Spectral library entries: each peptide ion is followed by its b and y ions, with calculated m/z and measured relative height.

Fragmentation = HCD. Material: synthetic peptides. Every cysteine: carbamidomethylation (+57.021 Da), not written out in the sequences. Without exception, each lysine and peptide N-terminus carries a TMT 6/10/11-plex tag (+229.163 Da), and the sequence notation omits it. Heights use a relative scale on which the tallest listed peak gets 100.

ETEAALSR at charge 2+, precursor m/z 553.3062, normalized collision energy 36
BEGIN PEAKS
#1 mass_to_charge: 175.119, intensity: 71, annotation: y1+
#2 mass_to_charge: 262.151, intensity: 13, annotation: y2+
#3 mass_to_charge: 359.213, intensity: 21, annotation: b1+
#4 mass_to_charge: 460.260, intensity: 5, annotation: b2+
#5 mass_to_charge: 517.309, intensity: 34, annotation: y5+
#6 mass_to_charge: 589.303, intensity: 30, annotation: b3+
#7 mass_to_charge: 646.352, intensity: 4, annotation: y6+
#8 mass_to_charge: 660.340, intensity: 42, annotation: b4+
#9 mass_to_charge: 731.377, intensity: 100, annotation: b5+
#10 mass_to_charge: 747.400, intensity: 32, annotation: y7+
#11 mass_to_charge: 844.461, intensity: 41, annotation: b6+
#12 mass_to_charge: 931.493, intensity: 22, annotation: b7+
END PEAKS

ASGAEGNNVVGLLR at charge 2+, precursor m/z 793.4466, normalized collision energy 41
BEGIN PEAKS
#1 mass_to_charge: 175.119, intensity: 100, annotation: y1+
#2 mass_to_charge: 288.203, intensity: 14, annotation: y2+
#3 mass_to_charge: 301.207, intensity: 54, annotation: b1+
#4 mass_to_charge: 388.239, intensity: 25, annotation: b2+
#5 mass_to_charge: 401.287, intensity: 7, annotation: y3+
#6 mass_to_charge: 445.261, intensity: 29, annotation: b3+
#7 mass_to_charge: 458.309, intensity: 24, annotation: y4+
#8 mass_to_charge: 516.298, intensity: 50, annotation: b4+
#9 mass_to_charge: 557.377, intensity: 16, annotation: y5+
#10 mass_to_charge: 645.341, intensity: 51, annotation: b5+
#11 mass_to_charge: 656.445, intensity: 14, annotation: y6+
#12 mass_to_charge: 702.362, intensity: 29, annotation: b6+
#13 mass_to_charge: 770.488, intensity: 10, annotation: y7+
#14 mass_to_charge: 816.405, intensity: 53, annotation: b7+
#15 mass_to_charge: 884.531, intensity: 5, annotation: y8+
#16 mass_to_charge: 930.448, intensity: 89, annotation: b8+
#17 mass_to_charge: 941.553, intensity: 42, annotation: y9+
#18 mass_to_charge: 1029.516, intensity: 22, annotation: b9+
#19 mass_to_charge: 1070.595, intensity: 10, annotation: y10+
#20 mass_to_charge: 1128.585, intensity: 8, annotation: b10+
#21 mass_to_charge: 1141.632, intensity: 8, annotation: y11+
#22 mass_to_charge: 1185.606, intensity: 12, annotation: b11+
#23 mass_to_charge: 1198.654, intensity: 18, annotation: y12+
#24 mass_to_charge: 1285.686, intensity: 29, annotation: y13+
#25 mass_to_charge: 1298.690, intensity: 2, annotation: b12+
END PEAKS

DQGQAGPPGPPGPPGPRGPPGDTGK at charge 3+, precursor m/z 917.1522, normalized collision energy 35
BEGIN PEAKS
#1 mass_to_charge: 345.197, intensity: 100, annotation: b1+
#2 mass_to_charge: 376.276, intensity: 18, annotation: y1+
#3 mass_to_charge: 433.297, intensity: 18, annotation: y2+
#4 mass_to_charge: 450.753, intensity: 9, annotation: y7++
#5 mass_to_charge: 473.256, intensity: 41, annotation: b2+
#6 mass_to_charge: 530.277, intensity: 32, annotation: b3+
#7 mass_to_charge: 534.345, intensity: 95, annotation: y3+
#8 mass_to_charge: 605.841, intensity: 9, annotation: y10++
#9 mass_to_charge: 658.336, intensity: 73, annotation: b4+
#10 mass_to_charge: 682.878, intensity: 5, annotation: y12++
#11 mass_to_charge: 729.373, intensity: 55, annotation: b5+
#12 mass_to_charge: 731.404, intensity: 18, annotation: y13++
#13 mass_to_charge: 759.915, intensity: 9, annotation: y14++
#14 mass_to_charge: 786.394, intensity: 86, annotation: b6+
#15 mass_to_charge: 803.446, intensity: 9, annotation: y6+
#16 mass_to_charge: 808.441, intensity: 14, annotation: y15++
#17 mass_to_charge: 856.968, intensity: 32, annotation: y16++
#18 mass_to_charge: 883.447, intensity: 18, annotation: b7+
#19 mass_to_charge: 885.478, intensity: 18, annotation: y17++
#20 mass_to_charge: 896.968, intensity: 9, annotation: b17++
#21 mass_to_charge: 900.499, intensity: 14, annotation: y7+
#22 mass_to_charge: 925.479, intensity: 9, annotation: b18++
#23 mass_to_charge: 934.005, intensity: 27, annotation: y18++
#24 mass_to_charge: 957.520, intensity: 14, annotation: y8+
#25 mass_to_charge: 974.005, intensity: 9, annotation: b19++
#26 mass_to_charge: 982.531, intensity: 41, annotation: y19++
#27 mass_to_charge: 1011.042, intensity: 41, annotation: y20++
#28 mass_to_charge: 1037.521, intensity: 27, annotation: b9+
#29 mass_to_charge: 1046.561, intensity: 18, annotation: y21++
#30 mass_to_charge: 1108.556, intensity: 27, annotation: b22++
#31 mass_to_charge: 1139.100, intensity: 14, annotation: y23++
#32 mass_to_charge: 1203.130, intensity: 9, annotation: y24++
#33 mass_to_charge: 1288.648, intensity: 9, annotation: b12+
END PEAKS

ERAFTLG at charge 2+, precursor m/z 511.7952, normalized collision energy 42
BEGIN PEAKS
#1 mass_to_charge: 189.123, intensity: 100, annotation: y2+
#2 mass_to_charge: 290.171, intensity: 12, annotation: y3+
#3 mass_to_charge: 359.213, intensity: 63, annotation: b1+
#4 mass_to_charge: 367.213, intensity: 42, annotation: b4++
#5 mass_to_charge: 417.737, intensity: 75, annotation: b5++
#6 mass_to_charge: 474.279, intensity: 29, annotation: b6++
#7 mass_to_charge: 515.314, intensity: 21, annotation: b2+
#8 mass_to_charge: 586.351, intensity: 25, annotation: b3+
#9 mass_to_charge: 664.378, intensity: 37, annotation: y6+
#10 mass_to_charge: 733.419, intensity: 17, annotation: b4+
#11 mass_to_charge: 834.467, intensity: 21, annotation: b5+
END PEAKS

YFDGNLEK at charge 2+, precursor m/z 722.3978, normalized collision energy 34
BEGIN PEAKS
#1 mass_to_charge: 376.276, intensity: 49, annotation: y1+
#2 mass_to_charge: 393.234, intensity: 44, annotation: b1+
#3 mass_to_charge: 505.318, intensity: 21, annotation: y2+
#4 mass_to_charge: 540.302, intensity: 17, annotation: b2+
#5 mass_to_charge: 618.402, intensity: 14, annotation: y3+
#6 mass_to_charge: 655.329, intensity: 100, annotation: b3+
#7 mass_to_charge: 712.350, intensity: 7, annotation: b4+
#8 mass_to_charge: 732.445, intensity: 6, annotation: y4+
#9 mass_to_charge: 789.467, intensity: 94, annotation: y5+
#10 mass_to_charge: 826.393, intensity: 20, annotation: b5+
#11 mass_to_charge: 904.494, intensity: 23, annotation: y6+
#12 mass_to_charge: 939.477, intensity: 16, annotation: b6+
#13 mass_to_charge: 1051.562, intensity: 42, annotation: y7+
#14 mass_to_charge: 1068.520, intensity: 27, annotation: b7+
END PEAKS

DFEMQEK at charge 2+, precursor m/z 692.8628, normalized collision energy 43
BEGIN PEAKS
#1 mass_to_charge: 345.197, intensity: 100, annotation: b1+
#2 mass_to_charge: 376.276, intensity: 52, annotation: y1+
#3 mass_to_charge: 492.266, intensity: 37, annotation: b2+
#4 mass_to_charge: 505.318, intensity: 25, annotation: y2+
#5 mass_to_charge: 621.308, intensity: 94, annotation: b3+
#6 mass_to_charge: 633.377, intensity: 16, annotation: y3+
#7 mass_to_charge: 752.349, intensity: 23, annotation: b4+
#8 mass_to_charge: 764.417, intensity: 15, annotation: y4+
#9 mass_to_charge: 880.407, intensity: 19, annotation: b5+
#10 mass_to_charge: 1009.450, intensity: 11, annotation: b6+
#11 mass_to_charge: 1040.528, intensity: 6, annotation: y6+
END PEAKS

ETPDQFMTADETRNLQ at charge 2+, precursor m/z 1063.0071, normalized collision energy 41
BEGIN PEAKS
#1 mass_to_charge: 147.076, intensity: 13, annotation: y1+
#2 mass_to_charge: 260.160, intensity: 4, annotation: y2+
#3 mass_to_charge: 359.213, intensity: 100, annotation: b1+
#4 mass_to_charge: 460.260, intensity: 39, annotation: b2+
#5 mass_to_charge: 530.305, intensity: 8, annotation: y4+
#6 mass_to_charge: 631.352, intensity: 34, annotation: y5+
#7 mass_to_charge: 672.340, intensity: 47, annotation: b4+
#8 mass_to_charge: 760.395, intensity: 38, annotation: y6+
#9 mass_to_charge: 800.399, intensity: 31, annotation: b5+
#10 mass_to_charge: 875.422, intensity: 7, annotation: y7+
#11 mass_to_charge: 946.459, intensity: 6, annotation: y8+
#12 mass_to_charge: 947.467, intensity: 18, annotation: b6+
#13 mass_to_charge: 1047.506, intensity: 7, annotation: y9+
#14 mass_to_charge: 1078.508, intensity: 7, annotation: b7+
#15 mass_to_charge: 1178.547, intensity: 8, annotation: y10+
#16 mass_to_charge: 1325.615, intensity: 7, annotation: y11+
#17 mass_to_charge: 1365.619, intensity: 3, annotation: b10+
#18 mass_to_charge: 1453.674, intensity: 8, annotation: y12+
#19 mass_to_charge: 1665.754, intensity: 4, annotation: y14+
END PEAKS

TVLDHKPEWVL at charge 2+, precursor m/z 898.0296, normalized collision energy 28
BEGIN PEAKS
#1 mass_to_charge: 576.861, intensity: 43, annotation: b6++
#2 mass_to_charge: 658.397, intensity: 71, annotation: b4+
#3 mass_to_charge: 689.908, intensity: 43, annotation: b8++
#4 mass_to_charge: 782.948, intensity: 43, annotation: b9++
#5 mass_to_charge: 832.482, intensity: 100, annotation: b10++
#6 mass_to_charge: 1137.662, intensity: 43, annotation: y7+
#7 mass_to_charge: 1152.714, intensity: 14, annotation: b6+
END PEAKS

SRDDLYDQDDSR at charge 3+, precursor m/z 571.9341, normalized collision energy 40
BEGIN PEAKS
#1 mass_to_charge: 175.119, intensity: 19, annotation: y1+
#2 mass_to_charge: 237.155, intensity: 4, annotation: b2++
#3 mass_to_charge: 262.151, intensity: 100, annotation: y2+
#4 mass_to_charge: 294.669, intensity: 17, annotation: b3++
#5 mass_to_charge: 317.202, intensity: 2, annotation: b1+
#6 mass_to_charge: 352.182, intensity: 85, annotation: b4++
#7 mass_to_charge: 377.178, intensity: 12, annotation: y3+
#8 mass_to_charge: 408.724, intensity: 7, annotation: b5++
#9 mass_to_charge: 490.256, intensity: 7, annotation: b6++
#10 mass_to_charge: 492.205, intensity: 4, annotation: y4+
#11 mass_to_charge: 547.769, intensity: 45, annotation: b7++
#12 mass_to_charge: 588.330, intensity: 2, annotation: b3+
#13 mass_to_charge: 611.799, intensity: 5, annotation: b8++
#14 mass_to_charge: 620.263, intensity: 12, annotation: y5+
#15 mass_to_charge: 669.312, intensity: 12, annotation: b9++
#16 mass_to_charge: 703.357, intensity: 4, annotation: b4+
#17 mass_to_charge: 726.826, intensity: 18, annotation: b10++
#18 mass_to_charge: 735.290, intensity: 9, annotation: y6+
#19 mass_to_charge: 770.342, intensity: 1, annotation: b11++
#20 mass_to_charge: 816.441, intensity: 2, annotation: b5+
#21 mass_to_charge: 898.354, intensity: 5, annotation: y7+
#22 mass_to_charge: 1011.438, intensity: 8, annotation: y8+
#23 mass_to_charge: 1094.532, intensity: 1, annotation: b7+
END PEAKS

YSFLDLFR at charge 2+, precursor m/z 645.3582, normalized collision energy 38
BEGIN PEAKS
#1 mass_to_charge: 175.119, intensity: 56, annotation: y1+
#2 mass_to_charge: 322.187, intensity: 7, annotation: y2+
#3 mass_to_charge: 393.234, intensity: 19, annotation: b1+
#4 mass_to_charge: 435.271, intensity: 95, annotation: y3+
#5 mass_to_charge: 480.266, intensity: 15, annotation: b2+
#6 mass_to_charge: 550.298, intensity: 4, annotation: y4+
#7 mass_to_charge: 627.334, intensity: 26, annotation: b3+
#8 mass_to_charge: 663.382, intensity: 4, annotation: y5+
#9 mass_to_charge: 740.418, intensity: 11, annotation: b4+
#10 mass_to_charge: 810.451, intensity: 5, annotation: y6+
#11 mass_to_charge: 855.445, intensity: 100, annotation: b5+
#12 mass_to_charge: 897.483, intensity: 15, annotation: y7+
#13 mass_to_charge: 968.529, intensity: 16, annotation: b6+
END PEAKS

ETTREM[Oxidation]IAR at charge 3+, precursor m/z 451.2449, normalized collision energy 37
BEGIN PEAKS
#1 mass_to_charge: 175.119, intensity: 100, annotation: y1+
#2 mass_to_charge: 246.156, intensity: 24, annotation: y2+
#3 mass_to_charge: 359.213, intensity: 34, annotation: b1+
#4 mass_to_charge: 359.240, intensity: 12, annotation: y3+
#5 mass_to_charge: 423.730, intensity: 20, annotation: b5++
#6 mass_to_charge: 460.260, intensity: 68, annotation: b2+
#7 mass_to_charge: 497.247, intensity: 17, annotation: b6++
#8 mass_to_charge: 506.276, intensity: 7, annotation: y4+
#9 mass_to_charge: 561.308, intensity: 24, annotation: b3+
#10 mass_to_charge: 589.308, intensity: 5, annotation: b8++
#11 mass_to_charge: 635.318, intensity: 5, annotation: y5+
END PEAKS

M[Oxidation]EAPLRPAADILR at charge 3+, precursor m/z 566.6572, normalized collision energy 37
BEGIN PEAKS
#1 mass_to_charge: 175.119, intensity: 81, annotation: y1+
#2 mass_to_charge: 378.224, intensity: 14, annotation: y7++
#3 mass_to_charge: 401.287, intensity: 76, annotation: y3+
#4 mass_to_charge: 472.265, intensity: 10, annotation: b6++
#5 mass_to_charge: 506.248, intensity: 10, annotation: b2+
#6 mass_to_charge: 516.314, intensity: 5, annotation: y4+
#7 mass_to_charge: 561.343, intensity: 10, annotation: y10++
#8 mass_to_charge: 577.285, intensity: 14, annotation: b3+
#9 mass_to_charge: 587.351, intensity: 10, annotation: y5+
#10 mass_to_charge: 596.862, intensity: 48, annotation: y11++
#11 mass_to_charge: 649.342, intensity: 38, annotation: b10++
#12 mass_to_charge: 658.388, intensity: 10, annotation: y6+
#13 mass_to_charge: 661.383, intensity: 24, annotation: y12++
#14 mass_to_charge: 705.884, intensity: 10, annotation: b11++
#15 mass_to_charge: 755.441, intensity: 100, annotation: y7+
#16 mass_to_charge: 762.426, intensity: 5, annotation: b12++
END PEAKS